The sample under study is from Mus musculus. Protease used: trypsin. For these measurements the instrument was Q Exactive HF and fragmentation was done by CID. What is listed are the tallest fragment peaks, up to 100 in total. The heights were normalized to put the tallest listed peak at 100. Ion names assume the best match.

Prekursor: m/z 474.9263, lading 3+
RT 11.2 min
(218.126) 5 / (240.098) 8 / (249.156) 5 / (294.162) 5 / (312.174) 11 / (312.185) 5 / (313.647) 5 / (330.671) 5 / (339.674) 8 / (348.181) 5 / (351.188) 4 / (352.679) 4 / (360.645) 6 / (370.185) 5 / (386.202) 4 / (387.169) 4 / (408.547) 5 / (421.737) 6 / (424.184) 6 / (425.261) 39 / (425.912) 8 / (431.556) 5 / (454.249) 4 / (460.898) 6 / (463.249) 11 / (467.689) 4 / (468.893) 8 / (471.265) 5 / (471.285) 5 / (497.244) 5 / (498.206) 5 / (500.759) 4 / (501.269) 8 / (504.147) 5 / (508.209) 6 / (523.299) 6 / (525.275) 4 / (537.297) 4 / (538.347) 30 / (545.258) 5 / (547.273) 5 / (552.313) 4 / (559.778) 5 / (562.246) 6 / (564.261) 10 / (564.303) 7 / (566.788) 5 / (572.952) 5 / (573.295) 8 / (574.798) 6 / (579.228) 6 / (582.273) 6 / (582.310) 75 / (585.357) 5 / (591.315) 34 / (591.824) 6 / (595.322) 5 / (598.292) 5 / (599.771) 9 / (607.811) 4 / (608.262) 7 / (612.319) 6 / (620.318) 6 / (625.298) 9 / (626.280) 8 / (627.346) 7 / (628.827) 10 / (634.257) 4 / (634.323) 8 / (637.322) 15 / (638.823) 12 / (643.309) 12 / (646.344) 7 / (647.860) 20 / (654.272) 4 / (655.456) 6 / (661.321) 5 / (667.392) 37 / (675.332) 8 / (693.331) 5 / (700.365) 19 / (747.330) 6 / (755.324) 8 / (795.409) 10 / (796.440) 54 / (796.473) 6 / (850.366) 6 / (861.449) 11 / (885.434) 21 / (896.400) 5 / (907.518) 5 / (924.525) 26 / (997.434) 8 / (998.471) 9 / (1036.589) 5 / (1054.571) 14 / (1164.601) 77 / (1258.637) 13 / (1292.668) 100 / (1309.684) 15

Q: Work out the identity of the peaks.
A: y2 +HR at 312.174; y3 +I at 425.261; y4 +L at 538.347; y5 +E at 667.392; y6 +E at 796.440; y7 +K at 924.525; y9(2+) +QE at 591.315; y10 +Q at 1309.684; b5 at 627.346; b7 +EE at 885.434; y7-NH3(2+) at 454.249; y9-NH3 at 1164.601; y9-H2O(2+) at 582.310; y10-NH3 at 1292.668; y10-H2O(2+) at 646.344; b6-NH3(2+) at 370.185; int QEK at 386.202

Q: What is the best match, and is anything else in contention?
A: LQQEKEELIHR, probability 99%

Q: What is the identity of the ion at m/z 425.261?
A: The peak at m/z 425.261 is assigned to y3, which represents the last 3 residues (IHR), charge 1+.

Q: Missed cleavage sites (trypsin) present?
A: 1, after K5.